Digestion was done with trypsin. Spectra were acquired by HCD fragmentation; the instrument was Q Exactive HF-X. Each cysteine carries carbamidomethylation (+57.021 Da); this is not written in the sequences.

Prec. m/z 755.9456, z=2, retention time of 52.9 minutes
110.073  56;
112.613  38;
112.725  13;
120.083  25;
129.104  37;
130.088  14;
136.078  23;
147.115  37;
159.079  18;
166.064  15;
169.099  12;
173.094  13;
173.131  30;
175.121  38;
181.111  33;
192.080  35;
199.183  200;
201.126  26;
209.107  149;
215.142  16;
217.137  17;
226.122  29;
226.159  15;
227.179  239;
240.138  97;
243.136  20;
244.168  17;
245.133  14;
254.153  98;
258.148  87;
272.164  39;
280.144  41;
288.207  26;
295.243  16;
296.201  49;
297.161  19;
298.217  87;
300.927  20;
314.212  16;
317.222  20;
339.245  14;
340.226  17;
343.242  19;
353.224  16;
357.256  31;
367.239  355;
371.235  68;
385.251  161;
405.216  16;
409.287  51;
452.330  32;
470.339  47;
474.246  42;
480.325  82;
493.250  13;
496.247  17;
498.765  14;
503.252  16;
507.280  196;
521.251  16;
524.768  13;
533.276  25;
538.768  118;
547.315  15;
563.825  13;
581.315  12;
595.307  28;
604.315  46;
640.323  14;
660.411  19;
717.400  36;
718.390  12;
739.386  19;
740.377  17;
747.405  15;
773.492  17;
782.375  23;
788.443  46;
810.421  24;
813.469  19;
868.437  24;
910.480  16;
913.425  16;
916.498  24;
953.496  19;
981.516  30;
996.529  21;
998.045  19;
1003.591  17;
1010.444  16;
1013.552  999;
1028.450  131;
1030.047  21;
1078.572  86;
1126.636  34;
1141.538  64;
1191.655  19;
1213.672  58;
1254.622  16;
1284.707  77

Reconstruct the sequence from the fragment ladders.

Taking the precursor at m/z 755.9456 with its charge of 2+, we get a neutral mass of 1509.877 Da.

Start at 19.018 (water plus a proton) and follow the y series from the C-terminus:
y1 175.121: +156.103 = R
y3 405.216: +230.095 = tentatively E + T, or M + V, order unknown
y4 533.276: +128.060 = Q
y5 604.315: +71.039 = A
y6 717.400: +113.085 = L/I
y7 788.443: +71.043 = A
y8 916.498: +128.055 = Q
y9 1013.552: +97.054 = P
y10 1126.636: +113.084 = L/I
y11 1213.672: +87.036 = S
y12 1284.707: +71.035 = A
Gap from the last y ion to MH+: 226.18 = maybe L/I + L/I

b fragments, read from the N-terminus, starting with one proton (1.007):
b2 227.179: +226.172 = maybe L/I + L/I
b3 298.217: +71.038 = A
b4 385.251: +87.034 = S

From these steps alone: [226.172]ASLPQALAQ[230.095]R. L stands for leucine or isoleucine, which have the same mass.

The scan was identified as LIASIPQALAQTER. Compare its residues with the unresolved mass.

LI weighs 226.168, for the gap of 226.172.
TE weighs 230.090, for the gap of 230.095.
Whole peptide: calculated 1509.851 Da, measured 1509.877.

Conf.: 99%
Fragment ions: [(159.079, "int AS"), (173.131, "int SI-CO"), (175.121, "y1+"), (199.183, "a2+"), (201.126, "int SI"), (226.122, "int PQ"), (227.179, "b2+"), (254.153, "int IAS-H2O"), (272.164, "int IAS"), (297.161, "int PQA"), (298.217, "b3+"), (357.256, "a4+"), (367.239, "b4-H2O+"), (385.251, "b4+"), (405.216, "y3+"), (480.325, "b5-H2O+"), (498.765, "y9-NH3++"), (507.280, "y9++"), (533.276, "y4+"), (563.825, "y10++"), (604.315, "y5+"), (717.400, "y6+"), (788.443, "y7+"), (916.498, "y8+"), (996.529, "y9-NH3+"), (1013.552, "y9+"), (1126.636, "y10+"), (1213.672, "y11+"), (1284.707, "y12+")]
Another precursor seems to contribute: GSILINGTDFTNMK, 2+, precursor 755.89. Ions: y1+ 147.115, b3+ 258.148, b4+ 371.235, y4+ 493.250, y5+ 640.323, y8+ 913.425